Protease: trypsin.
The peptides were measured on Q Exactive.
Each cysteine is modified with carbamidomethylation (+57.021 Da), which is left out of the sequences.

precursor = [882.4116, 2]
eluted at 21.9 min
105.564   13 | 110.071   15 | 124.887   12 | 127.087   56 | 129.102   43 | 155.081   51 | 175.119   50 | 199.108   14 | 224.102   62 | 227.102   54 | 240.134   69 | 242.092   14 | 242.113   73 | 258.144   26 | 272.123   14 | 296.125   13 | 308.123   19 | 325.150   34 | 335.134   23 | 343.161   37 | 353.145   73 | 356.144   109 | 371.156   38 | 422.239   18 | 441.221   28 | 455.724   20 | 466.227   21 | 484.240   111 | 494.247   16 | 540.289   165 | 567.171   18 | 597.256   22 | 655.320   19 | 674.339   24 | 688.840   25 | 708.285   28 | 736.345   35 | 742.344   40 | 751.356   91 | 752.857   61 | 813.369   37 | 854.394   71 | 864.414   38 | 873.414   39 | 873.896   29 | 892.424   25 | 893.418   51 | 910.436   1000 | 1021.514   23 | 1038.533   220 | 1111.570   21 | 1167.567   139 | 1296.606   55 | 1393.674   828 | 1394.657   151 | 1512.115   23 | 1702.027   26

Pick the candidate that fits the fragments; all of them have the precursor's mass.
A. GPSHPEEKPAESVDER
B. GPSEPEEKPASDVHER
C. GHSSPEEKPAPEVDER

B
For the b and y ions, the match counts are 3 for A, 16 for B and 1 for C.

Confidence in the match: 99%
Identified fragments: y8 (910.436), y12 (1393.674), y9 (1038.533), y4 (540.289), y10 (1167.567), internal PEEK (484.240), internal EPE (356.144), b4-H2O (353.145), b3 (242.113), b8 (854.394), internal EK-H2O (240.134), b3-H2O (224.102), y13-H2O^2 (752.857), a2 (127.087), y11 (1296.606), internal EP (227.102), b2 (155.081), y8-NH3 (893.418), y1 (175.119), y6 (742.344), p-H2O^2 (873.414), b4 (371.156), a4 (343.161), p-NH3^2 (873.896), b7-H2O (708.285), y3 (441.221), internal EK (258.144), y8-H2O (892.424), y9-NH3 (1021.514), b6 (597.256), y8^2 (455.724), y5 (655.320), imm H (110.071), internal EP-CO (199.108)